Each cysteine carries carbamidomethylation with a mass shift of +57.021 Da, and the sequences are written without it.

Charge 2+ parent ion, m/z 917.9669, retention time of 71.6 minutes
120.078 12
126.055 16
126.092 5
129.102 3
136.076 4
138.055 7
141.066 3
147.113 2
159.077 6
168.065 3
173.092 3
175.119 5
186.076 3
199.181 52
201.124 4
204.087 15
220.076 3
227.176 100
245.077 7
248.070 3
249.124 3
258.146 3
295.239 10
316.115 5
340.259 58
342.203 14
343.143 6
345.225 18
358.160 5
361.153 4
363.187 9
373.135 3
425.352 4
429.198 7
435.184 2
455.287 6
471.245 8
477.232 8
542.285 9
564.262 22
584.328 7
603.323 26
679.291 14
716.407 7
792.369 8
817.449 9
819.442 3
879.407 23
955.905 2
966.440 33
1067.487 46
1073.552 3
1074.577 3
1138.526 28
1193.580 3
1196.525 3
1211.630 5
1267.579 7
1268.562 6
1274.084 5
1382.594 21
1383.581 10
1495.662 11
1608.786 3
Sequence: ILLLDEATSSLDSNSEK (0.99)
Modified residues: none | Precursor mass error: -0.8 ppm | Explained intensity: 66% | Cleavages seen: 14 of 16 | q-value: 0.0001 | Protein match: Multidrug resistance protein 1 (PF3D7_0523000, Q7K6A5) | Residues: 1332-1348 | Precursor neutral mass: 1833.919 Da | Order not fixed by the main ion series: S15-E16
Peak identities: 147.113 -> y1, 363.187 -> y3, 477.232 -> y4, 564.262 -> y5, 679.291 -> y6, 792.369 -> y7, 879.407 -> y8, 966.440 -> y9, 1067.487 -> y10, 1138.526 -> y11, 1267.579 -> y12, 1382.594 -> y13, 227.176 -> b2, 340.259 -> b3, 129.102 -> y1-H2O, 258.146 -> y2-H2O, 199.181 -> a2, 173.092 -> int AT, 201.124 -> int SL, 245.077 -> int DE, 316.115 -> int DEA, 342.203 -> int LLD, 358.160 -> int LDE, 429.198 -> int LDEA, 455.287 -> int LLLD, 471.245 -> int LLDE

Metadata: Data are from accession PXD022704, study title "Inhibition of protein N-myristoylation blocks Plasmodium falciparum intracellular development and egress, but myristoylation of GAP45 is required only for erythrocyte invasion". Biological source: Plasmodium falciparum 3D7. Sample conditions: strain: 3D7; material: schizont-stage parasites (saponin-lysed infected erythrocytes); treatment: vehicle (DMSO); time: 11 hours labelling, 34 to 45 hours post-invasion; medium: RPMI 1640 with Albumax II; extract: YnMyr-labelled proteins, neutravidin enriched. Enzyme used for proteolysis: trypsin. Instrument used: Q Exactive.